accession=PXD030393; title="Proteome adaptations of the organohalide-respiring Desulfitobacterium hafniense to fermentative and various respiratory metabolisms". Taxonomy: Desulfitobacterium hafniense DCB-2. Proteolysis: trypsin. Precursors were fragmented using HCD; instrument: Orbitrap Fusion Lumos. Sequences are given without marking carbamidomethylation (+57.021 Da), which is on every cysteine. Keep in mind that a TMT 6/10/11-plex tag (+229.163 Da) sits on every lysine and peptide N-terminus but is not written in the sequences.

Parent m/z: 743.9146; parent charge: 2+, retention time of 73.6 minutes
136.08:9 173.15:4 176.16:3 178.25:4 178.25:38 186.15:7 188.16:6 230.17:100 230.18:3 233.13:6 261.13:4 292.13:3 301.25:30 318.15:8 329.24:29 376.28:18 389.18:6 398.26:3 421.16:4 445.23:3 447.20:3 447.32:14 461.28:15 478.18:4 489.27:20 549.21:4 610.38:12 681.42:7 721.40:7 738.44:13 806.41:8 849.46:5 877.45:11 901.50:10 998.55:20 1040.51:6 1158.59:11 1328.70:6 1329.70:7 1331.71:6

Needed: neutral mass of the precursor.
It comes to 1485.815 Da, via (m/z − 1.00728) × 2.

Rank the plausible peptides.
VCPYGAYAK
How sure: 99%

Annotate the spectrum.
* 136.08 = Imm-Y
* 230.17 = whole tag
* 233.13 = internal-PY-CO
* 261.13 = internal-PY
* 292.13 = internal-YGA
* 301.25 = a1
* 318.15 = internal-PYG
* 329.24 = b1
* 376.28 = y1
* 389.18 = internal-PYGA
* 421.16 = internal-CPY
* 447.32 = y2
* 461.28 = a2
* 478.18 = internal-CPYG
* 489.27 = b2
* 610.38 = y3
* 681.42 = y4
* 738.44 = y5
* 806.41 = b5
* 849.46 = a6
* 877.45 = b6
* 901.50 = y6
* 998.55 = y7
* 1040.51 = b7
* 1158.59 = y8

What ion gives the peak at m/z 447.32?
mz=447.32; ion=y2; description=the last 2 residues (AK), charge 1+

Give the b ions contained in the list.
b1, b2, b5, b6 and b7.

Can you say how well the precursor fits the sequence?
m/z (calc) = 743.9101; error = +6.1 ppm.

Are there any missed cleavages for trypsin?
No site was missed.